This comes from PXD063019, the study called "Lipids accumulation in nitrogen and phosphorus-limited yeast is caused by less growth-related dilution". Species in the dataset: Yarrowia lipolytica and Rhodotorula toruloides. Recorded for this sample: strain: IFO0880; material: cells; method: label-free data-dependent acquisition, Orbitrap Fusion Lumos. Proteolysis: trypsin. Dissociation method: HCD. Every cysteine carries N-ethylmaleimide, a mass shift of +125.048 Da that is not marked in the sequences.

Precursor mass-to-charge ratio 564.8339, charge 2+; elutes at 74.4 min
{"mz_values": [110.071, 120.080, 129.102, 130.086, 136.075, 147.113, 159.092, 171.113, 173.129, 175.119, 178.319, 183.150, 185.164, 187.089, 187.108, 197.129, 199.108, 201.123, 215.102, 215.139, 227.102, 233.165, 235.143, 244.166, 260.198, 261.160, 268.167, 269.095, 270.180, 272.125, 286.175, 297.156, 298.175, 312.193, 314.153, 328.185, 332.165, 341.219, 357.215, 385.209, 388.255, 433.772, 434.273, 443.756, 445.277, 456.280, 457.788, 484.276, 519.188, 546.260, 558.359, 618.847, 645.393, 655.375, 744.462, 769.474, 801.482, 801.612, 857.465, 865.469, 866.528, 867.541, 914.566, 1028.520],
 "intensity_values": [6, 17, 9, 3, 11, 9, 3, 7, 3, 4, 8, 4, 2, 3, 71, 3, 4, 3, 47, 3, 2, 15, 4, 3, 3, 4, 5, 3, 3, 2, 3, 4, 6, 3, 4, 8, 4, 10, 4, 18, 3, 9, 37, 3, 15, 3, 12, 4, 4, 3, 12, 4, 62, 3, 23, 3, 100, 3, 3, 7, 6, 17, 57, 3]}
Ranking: {"DVLGVSLGGALK": "99%"}
Mods: none
Chemical formula: C50H89N13O16
Matched intensity: 66%
Backbone bonds with an ion: 9 of 11
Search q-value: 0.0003
Stretches of unproven order: D1-V2, G9-A10
Ions assigned: 129.10 (y1-H2O); 130.09 (y1-NH3); 147.11 (y1); 171.11 (internal LG); 173.13 (internal SL-CO); 187.11 (a2); 201.12 (internal SL); 215.10 (b2); 260.20 (y2); 270.18 (internal VLG); 328.19 (b3); 357.22 (a4); 385.21 (b4); 388.26 (y4); 445.28 (y5); 456.28 (a5); 457.79 (y10²⁺); 484.28 (b5); 558.36 (y6); 645.39 (y7); 744.46 (y8); 801.48 (y9); 914.57 (y10)